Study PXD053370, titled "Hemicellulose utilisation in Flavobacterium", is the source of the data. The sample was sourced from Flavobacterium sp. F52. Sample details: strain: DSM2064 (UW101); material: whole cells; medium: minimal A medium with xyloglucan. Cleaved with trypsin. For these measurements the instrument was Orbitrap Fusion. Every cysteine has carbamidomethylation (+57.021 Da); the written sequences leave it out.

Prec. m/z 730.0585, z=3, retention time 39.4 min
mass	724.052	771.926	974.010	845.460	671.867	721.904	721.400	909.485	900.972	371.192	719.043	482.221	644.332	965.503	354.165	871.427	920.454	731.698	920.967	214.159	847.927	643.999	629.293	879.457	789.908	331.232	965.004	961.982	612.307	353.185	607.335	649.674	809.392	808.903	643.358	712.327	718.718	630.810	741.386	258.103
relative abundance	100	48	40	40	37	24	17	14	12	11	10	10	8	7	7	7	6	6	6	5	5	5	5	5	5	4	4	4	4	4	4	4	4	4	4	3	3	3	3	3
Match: QIEQFTVGNDRELDLVLAK [probable]
Formula: C96H158N26O32
Identified fragments: 724.052 (precursor-H2O^3+), 771.926 (y14^2+), 974.010 (y17^2+), 845.460 (y15^2+), 671.867 (y12^2+), 721.904 (y13^2+ isotope), 721.400 (y13^2+), 909.485 (y16^2+), 900.972 (y16-NH3^2+), 371.192 (b3), 482.221 (b4-NH3), 965.503 (y17-NH3^2+), 354.165 (b3-NH3), 871.427 (b15-NH3^2+), 920.454 (b16-H2O^2+), 629.293 (b5-NH3), 331.232 (y3), 965.004 (y17-H2O^2+), 353.185 (b3-H2O), 649.674 (y17^3+), 643.358 (y11^2+)